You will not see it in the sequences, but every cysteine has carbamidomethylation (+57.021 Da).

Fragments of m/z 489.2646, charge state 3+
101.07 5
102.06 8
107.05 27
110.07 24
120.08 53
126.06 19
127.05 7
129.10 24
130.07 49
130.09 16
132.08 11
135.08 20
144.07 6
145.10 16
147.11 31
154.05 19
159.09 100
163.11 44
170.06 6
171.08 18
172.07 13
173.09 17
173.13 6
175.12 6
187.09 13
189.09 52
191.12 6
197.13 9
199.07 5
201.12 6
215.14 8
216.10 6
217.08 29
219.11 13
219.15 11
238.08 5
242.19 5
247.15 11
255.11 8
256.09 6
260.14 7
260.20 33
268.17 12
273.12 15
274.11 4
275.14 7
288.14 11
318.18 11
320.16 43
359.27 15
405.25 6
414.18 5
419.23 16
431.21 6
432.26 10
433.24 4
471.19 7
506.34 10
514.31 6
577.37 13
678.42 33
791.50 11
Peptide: SEGNTWLTAFVLK, probability 99%
Modifications: none; Chemical formula: C68H104N16O20; Theoretical neutral mass: 1464.7613 Da; Precursor mass error: +7.3 ppm; Matched intensity: 65%; Cleavages seen: 9 of 12; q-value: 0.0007
Ion assignments:
159.09	imm W
120.08	imm F
189.09	a(2)
320.16	int(TAF)
260.20	y(2)
678.42	y(6)
147.11	y(1)
217.08	b(2)
129.10	y(1)-H2O
173.09	int(TA)
419.23	int(TAFV)
145.10	int(TA-CO)
130.09	y(1)-NH3
273.12	int(GNT)
359.27	y(3)
172.07	int(GN)
219.11	int(AF)
577.37	y(5)
318.18	int(AFV)
247.15	int(FV)
791.50	y(7)
219.15	int(FV-CO)
506.34	y(4)
197.13	int(LT-H2O)
255.11	int(GNT-H2O)
215.14	int(LT)
102.06	imm E
471.19	b(5)-H2O
191.12	int(AF-CO)
216.10	int(NT)
256.09	b(3)-H2O
199.07	b(2)-H2O
242.19	y(2)-H2O
274.11	b(3)
433.24	int(LTAF)

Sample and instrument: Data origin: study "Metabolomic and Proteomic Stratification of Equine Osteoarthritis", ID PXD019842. Taxonomy: Equus caballus. Proteins were subjected to digestion with trypsin. Spectra from Q Exactive.